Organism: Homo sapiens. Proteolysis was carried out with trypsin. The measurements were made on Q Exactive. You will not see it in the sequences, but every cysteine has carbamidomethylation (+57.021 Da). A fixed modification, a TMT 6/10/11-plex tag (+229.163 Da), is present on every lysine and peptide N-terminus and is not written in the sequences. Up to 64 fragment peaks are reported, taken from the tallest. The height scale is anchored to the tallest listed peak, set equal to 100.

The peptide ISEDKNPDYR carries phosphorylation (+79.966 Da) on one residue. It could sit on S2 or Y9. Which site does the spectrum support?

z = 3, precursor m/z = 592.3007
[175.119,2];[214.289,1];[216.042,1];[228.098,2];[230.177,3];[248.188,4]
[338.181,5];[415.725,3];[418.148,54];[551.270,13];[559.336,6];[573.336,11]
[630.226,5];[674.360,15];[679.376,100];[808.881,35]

Answer: Y9 (ISEDKNPDY(ph)R). Y9, not S2, is consistent with y2 at 418.148, b4 at 674.360 and b8(2+) at 679.376.

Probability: 0.98
Fragment matches: y1 175.12 | imm(Y(ph)) 216.04 | y2 418.15 | y6(2+) 551.27 | b3 559.34 | b6(2+) 573.34 | y4 630.23 | b4 674.36 | b8(2+) 679.38